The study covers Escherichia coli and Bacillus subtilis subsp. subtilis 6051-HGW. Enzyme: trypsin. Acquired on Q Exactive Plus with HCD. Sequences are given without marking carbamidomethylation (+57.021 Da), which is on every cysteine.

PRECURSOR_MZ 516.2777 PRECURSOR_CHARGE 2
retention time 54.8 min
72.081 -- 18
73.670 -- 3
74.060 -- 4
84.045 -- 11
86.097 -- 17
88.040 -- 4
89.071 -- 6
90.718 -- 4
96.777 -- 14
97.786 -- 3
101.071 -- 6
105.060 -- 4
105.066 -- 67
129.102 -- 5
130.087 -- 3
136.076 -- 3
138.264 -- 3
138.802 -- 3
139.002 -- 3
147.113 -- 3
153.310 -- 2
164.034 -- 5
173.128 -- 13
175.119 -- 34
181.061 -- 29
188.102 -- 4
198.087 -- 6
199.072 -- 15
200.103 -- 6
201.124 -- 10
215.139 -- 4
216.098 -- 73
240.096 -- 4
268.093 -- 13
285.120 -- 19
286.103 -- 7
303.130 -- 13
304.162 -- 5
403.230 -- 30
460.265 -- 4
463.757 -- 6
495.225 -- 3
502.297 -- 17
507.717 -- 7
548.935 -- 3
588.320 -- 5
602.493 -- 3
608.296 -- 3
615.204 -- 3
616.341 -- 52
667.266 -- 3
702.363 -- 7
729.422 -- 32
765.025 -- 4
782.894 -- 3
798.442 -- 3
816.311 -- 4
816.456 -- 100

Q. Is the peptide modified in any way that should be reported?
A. Negative.

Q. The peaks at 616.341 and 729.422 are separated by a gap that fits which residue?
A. The match is leucine or isoleucine (L/I): gap 113.081, residue mass 113.084.

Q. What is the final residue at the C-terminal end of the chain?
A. Arginine, R.

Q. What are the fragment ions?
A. 175.119 y(1), 304.162 y(2), 403.230 y(3), 502.297 y(4), 616.341 y(5), 729.422 y(6), 816.456 y(7), 216.098 b(2), 303.130 b(3), 798.442 y(7)-H2O, 463.757 y(8)-H2O++, 198.087 b(2)-H2O, 199.072 b(2)-NH3, 285.120 b(3)-H2O, 286.103 b(3)-NH3, 188.102 a(2), 173.128 internal SL-CO, 201.124 internal SL, 72.081 imm(V), 84.045 imm(E-H2O), 86.097 imm(L/I), 101.071 imm(Q)

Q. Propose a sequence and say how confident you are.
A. SQSLNVVER
Conf.: 0.99

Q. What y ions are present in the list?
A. y1, y2, y3, y4, y5, y6 and y7.

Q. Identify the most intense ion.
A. The m/z 816.456 peak is y(7), meaning the last 7 residues (SLNVVER), charge 1+.